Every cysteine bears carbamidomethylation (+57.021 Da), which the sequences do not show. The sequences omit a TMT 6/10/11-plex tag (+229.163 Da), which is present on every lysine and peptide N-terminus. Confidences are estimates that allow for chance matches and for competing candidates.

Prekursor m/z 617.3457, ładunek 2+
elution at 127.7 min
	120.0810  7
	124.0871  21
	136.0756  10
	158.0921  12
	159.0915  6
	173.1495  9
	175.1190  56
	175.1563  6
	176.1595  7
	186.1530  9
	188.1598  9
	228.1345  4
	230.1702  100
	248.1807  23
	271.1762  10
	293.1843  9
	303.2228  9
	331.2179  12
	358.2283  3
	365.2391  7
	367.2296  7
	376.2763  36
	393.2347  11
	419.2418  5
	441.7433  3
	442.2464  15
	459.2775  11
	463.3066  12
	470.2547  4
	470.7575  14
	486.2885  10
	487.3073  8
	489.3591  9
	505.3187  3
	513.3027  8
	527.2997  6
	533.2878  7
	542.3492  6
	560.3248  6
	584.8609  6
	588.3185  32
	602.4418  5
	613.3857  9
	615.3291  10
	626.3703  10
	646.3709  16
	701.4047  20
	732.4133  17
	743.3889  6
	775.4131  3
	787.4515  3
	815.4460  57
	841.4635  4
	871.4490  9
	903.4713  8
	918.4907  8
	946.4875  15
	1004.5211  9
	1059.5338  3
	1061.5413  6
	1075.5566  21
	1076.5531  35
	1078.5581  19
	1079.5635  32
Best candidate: TQELNMLR
P(correct): 0.99
Modified residues: only the fixed ones | Chemical formula: C49[13C]4H93N14[15N]O16S | Error: +1.5 ppm | Explained intensity: 46% | Bond coverage: 7 of 7 | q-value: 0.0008 | From protein: GRIP1-associated protein 1 (GRIPAP1, Q4V328) | Species: Homo sapiens | Observed mass: 1232.677 Da | Stretches of unproven order: none
Annotation:
158.09	y(1)-NH3+
175.12	y(1)+
230.17	tag ion
271.18	y(2)-NH3+
303.22	a(1)+
331.22	b(1)+
419.24	y(3)+
442.25	b(2)-NH3+
459.28	b(2)+
533.29	y(4)+
560.32	a(3)+
588.32	b(3)+
646.37	y(5)+
701.40	b(4)+
775.41	y(6)+
787.45	a(5)+
815.45	b(5)+
903.47	y(7)+
918.49	a(6)+
946.49	b(6)+

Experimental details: The sample was taken from Homo sapiens. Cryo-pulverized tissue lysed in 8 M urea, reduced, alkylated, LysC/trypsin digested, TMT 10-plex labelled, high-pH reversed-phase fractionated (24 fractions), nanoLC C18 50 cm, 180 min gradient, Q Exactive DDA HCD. Recorded for this sample: material: lung tissue; clinical group: never-smoker lung adenocarcinoma without EGFR or ALK alteration; extract: tryptic peptides, high-pH reversed-phase fraction, global proteome; fraction: 15. Digested with trypsin. MS instrument: Q Exactive | fragmentation: HCD.